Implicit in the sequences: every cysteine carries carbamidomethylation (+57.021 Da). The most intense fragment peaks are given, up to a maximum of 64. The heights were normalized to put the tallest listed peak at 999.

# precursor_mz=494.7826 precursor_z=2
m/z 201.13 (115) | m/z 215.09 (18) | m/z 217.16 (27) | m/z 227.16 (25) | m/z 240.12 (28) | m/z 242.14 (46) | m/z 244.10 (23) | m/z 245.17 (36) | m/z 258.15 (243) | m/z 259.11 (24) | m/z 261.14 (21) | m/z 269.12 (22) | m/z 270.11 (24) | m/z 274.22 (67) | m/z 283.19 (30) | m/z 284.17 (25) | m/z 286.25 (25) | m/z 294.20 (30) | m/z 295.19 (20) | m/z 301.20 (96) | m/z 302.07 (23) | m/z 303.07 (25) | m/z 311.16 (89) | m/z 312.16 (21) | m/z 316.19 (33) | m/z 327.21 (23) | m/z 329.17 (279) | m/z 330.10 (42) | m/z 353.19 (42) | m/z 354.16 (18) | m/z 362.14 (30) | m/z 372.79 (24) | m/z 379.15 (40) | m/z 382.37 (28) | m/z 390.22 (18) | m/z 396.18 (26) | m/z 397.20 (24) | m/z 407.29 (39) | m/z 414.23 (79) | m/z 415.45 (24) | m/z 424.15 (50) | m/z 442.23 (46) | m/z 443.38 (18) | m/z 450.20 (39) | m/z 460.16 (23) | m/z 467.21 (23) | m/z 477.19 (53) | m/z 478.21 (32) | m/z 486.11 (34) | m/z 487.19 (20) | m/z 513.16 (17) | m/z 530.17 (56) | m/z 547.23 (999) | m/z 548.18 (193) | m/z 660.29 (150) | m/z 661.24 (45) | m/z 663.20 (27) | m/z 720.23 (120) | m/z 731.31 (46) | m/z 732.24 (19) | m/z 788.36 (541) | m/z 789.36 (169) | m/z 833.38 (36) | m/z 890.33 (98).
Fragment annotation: 201.13 is b2, 215.09 is y2-NH3, 240.12 is b3-H2O, 258.15 is b3, 301.20 is a4, 303.07 is y3, 311.16 is b4-H2O, 329.17 is b4, 414.23 is a5, 424.15 is b5-H2O, 442.23 is b5, 443.38 is b5 13C, 450.20 is y4, 547.23 is y5, 548.18 is y5 13C, 660.29 is y6, 661.24 is y6 13C, 731.31 is y7, 732.24 is y7 13C, 788.36 is y8, 789.36 is y8 13C
What it could be:
1. SLGAIPFAGR (firm, 99%)
Mods: none; Formula: C45H73N13O12; Calculated mass: 987.5502 Da; Precursor mass error: +0.5 ppm; Organism: Bacillus subtilis; Observed mass: 987.551 Da

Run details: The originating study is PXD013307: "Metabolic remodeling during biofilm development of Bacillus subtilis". Sample origin: Bacillus subtilis subsp. subtilis NCIB 3610 = ATCC 6051 = DSM 10. The sample: strain: NCIB 3610; material: pellicle biofilm cells; time: 28 h. Proteolysis was carried out with trypsin. Fragmentation by HCD. Expect fragment mass errors of up to 0.5 m/z.